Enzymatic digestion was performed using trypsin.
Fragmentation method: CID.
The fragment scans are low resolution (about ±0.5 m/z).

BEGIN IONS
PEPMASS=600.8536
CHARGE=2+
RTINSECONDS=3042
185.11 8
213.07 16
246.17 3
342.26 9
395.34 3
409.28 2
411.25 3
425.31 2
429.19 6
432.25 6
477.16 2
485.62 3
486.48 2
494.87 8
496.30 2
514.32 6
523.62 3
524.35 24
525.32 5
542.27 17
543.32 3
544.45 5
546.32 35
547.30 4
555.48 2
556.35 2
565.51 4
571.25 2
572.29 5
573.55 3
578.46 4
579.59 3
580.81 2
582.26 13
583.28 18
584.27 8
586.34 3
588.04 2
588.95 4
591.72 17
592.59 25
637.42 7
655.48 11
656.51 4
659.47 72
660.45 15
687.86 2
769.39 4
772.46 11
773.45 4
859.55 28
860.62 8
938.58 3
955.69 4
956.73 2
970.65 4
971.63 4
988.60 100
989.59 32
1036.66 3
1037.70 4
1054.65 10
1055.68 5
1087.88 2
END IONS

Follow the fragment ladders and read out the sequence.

Converting the precursor at m/z 600.8536 (2+) to neutral mass gives 1199.693 Da.

Series: y; read from: C-terminus; start: water plus a proton (19.018):
y2 246.17: +227.15 = a gap that could be A + R, or K/Q + V, or L/I + N
y3 432.25: +186.08 = W
y4 546.32: +114.07 = N
y5 659.47: +113.15 = L/I
y6 772.46: +112.99 = L/I
y7 859.55: +87.09 = S
y8 988.60: +129.05 = E
Step from the final y ion to the whole peptide (MH+): 212.10 = a gap that could be D + P, or L/I + V

b ladder from the N-terminus, baseline proton = 1.007:
b2 213.07: +212.06 = a gap that could be D + P, or L/I + V
b3 342.26: +129.19 = E
b4 429.19: +86.93 = S
b5 542.27: +113.08 = L/I
b6 655.48: +113.21 = L/I
b7 769.39: +113.91 = N
b8 955.69: +186.30 = W
b9 1054.65: +98.96 = V
Remainder from the last b ion to MH+ minus water: 128.04 = K/Q

What the steps support is <212.06>ESLLNWV(K/Q); they leave the rest open. Mass does not tell L from I, so L stands for either.

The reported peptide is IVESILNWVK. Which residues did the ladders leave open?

212.06 = IV (calculated 212.152)
Its calculated mass is 1199.691 Da, and the precursor gives 1199.693.

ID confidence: 0.99
Matched peaks: a2 (185.11); b2 (213.07); y2 (246.17); b3 (342.26); b4-H2O (411.25); b4 (429.19); y3 (432.25); y8++ (494.87); a5 (514.32); b5-H2O (524.35); b5-H2O iso1 (525.32); b5 (542.27); b5 iso1 (543.32); y9++ (544.45); y4 (546.32); y4 iso1 (547.30); parent-H2O++ (591.72); b6-H2O (637.42); b6 (655.48); b6 iso1 (656.51); y5 (659.47); y5 iso1 (660.45); b7 (769.39); y6 (772.46); y6 iso1 (773.45); y7 (859.55); y7 iso1 (860.62); b8-NH3 (938.58); b8 (955.69); b8 iso1 (956.73); y8-H2O (970.65); y8 (988.60); y8 iso1 (989.59); b9-H2O (1036.66); b9 (1054.65); b9 iso1 (1055.68)